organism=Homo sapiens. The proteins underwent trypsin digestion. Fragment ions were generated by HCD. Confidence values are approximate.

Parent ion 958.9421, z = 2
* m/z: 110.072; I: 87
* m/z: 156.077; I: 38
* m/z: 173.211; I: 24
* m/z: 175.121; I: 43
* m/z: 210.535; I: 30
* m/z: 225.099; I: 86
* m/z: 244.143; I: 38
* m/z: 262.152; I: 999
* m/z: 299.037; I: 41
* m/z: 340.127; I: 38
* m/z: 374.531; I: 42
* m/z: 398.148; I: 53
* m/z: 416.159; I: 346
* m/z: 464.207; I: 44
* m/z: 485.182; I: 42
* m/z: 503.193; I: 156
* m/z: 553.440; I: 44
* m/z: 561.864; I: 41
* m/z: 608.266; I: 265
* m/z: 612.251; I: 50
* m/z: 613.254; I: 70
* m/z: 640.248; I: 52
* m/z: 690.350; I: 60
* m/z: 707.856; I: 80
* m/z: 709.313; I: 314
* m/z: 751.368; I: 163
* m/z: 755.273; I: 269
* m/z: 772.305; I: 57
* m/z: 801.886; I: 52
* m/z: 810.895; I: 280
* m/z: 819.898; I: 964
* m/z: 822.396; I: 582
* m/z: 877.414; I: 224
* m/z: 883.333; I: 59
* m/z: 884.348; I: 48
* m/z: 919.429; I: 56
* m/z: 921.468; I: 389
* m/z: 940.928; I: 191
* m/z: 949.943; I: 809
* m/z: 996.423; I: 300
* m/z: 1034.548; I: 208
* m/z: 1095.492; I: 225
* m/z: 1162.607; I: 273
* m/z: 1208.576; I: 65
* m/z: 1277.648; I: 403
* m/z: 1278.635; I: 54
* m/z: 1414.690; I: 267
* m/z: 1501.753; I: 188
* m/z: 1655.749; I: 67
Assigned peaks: 262.152 = y2; 819.898 = y15^2; 949.943 = precursor-H2O^2; 822.396 = y8; 1277.648 = y12; 921.468 = y9; 416.159 = b3; 709.313 = y7; 996.423 = b8; 810.895 = y15-H2O^2; 1162.607 = y11; 755.273 = b6; 1414.690 = y13; 608.266 = y6; 1095.492 = b9; 877.414 = y16^2; 1034.548 = y10; 1501.753 = y14; 751.368 = y14^2; 503.193 = b4; 110.072 = immonium H; 225.099 = int HS; 707.856 = y13^2; 1655.749 = b15; 1208.576 = b10; 883.333 = b7; 398.148 = b3-H2O; 640.248 = b5; 612.251 = a5; 464.207 = y4; 175.121 = y1; 485.182 = b4-H2O; 244.143 = y2-H2O; 340.127 = int N(+0.98)HS
Possible identities:
1) YN(+0.98)HSHDQLVLTGSSDSR [confident]
Modifications: deamidation on N2
Elemental formula: C79H121N25O31
Bonds covered: 14 of 16
Species: Homo sapiens
Measured neutral mass: 1915.870 Da